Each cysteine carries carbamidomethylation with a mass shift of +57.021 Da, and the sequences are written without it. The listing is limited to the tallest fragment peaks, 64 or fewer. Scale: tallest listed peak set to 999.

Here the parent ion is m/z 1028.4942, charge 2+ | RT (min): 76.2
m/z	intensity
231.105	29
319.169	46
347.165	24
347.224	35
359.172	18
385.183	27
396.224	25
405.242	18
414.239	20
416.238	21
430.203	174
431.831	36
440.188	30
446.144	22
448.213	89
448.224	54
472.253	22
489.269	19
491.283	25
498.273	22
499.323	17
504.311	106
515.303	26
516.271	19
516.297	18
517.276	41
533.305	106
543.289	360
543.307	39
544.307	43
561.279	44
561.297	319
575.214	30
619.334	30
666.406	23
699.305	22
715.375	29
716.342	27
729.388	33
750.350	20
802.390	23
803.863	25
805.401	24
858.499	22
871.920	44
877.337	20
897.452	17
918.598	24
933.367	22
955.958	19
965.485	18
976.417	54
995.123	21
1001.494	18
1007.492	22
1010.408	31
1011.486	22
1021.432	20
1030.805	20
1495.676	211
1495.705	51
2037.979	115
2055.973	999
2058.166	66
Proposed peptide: AGAFTIPGDGCINYDPIFK - 0.90
Elemental formula: C94H138N22O28S; Calculated mass: 2054.9772 Da; Precursor error: -1.6 ppm; Bond coverage: 6 of 18; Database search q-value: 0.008; Observed mass: 2054.974 Da; Residues whose order the peaks leave open: A1-F4, P7-G8, D9-Y14, P16-K19
Peak assignments: y4 at 504.311, y5 at 619.334, y13 at 1495.676, b4 at 347.165, b5 at 448.224, b6 at 561.297, b8 at 715.375, y17-NH3++ at 955.958, b5-H2O at 430.203, b6-H2O at 543.289, a6 at 533.305, precursor at 2055.973

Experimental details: Digestion of the proteins employed trypsin.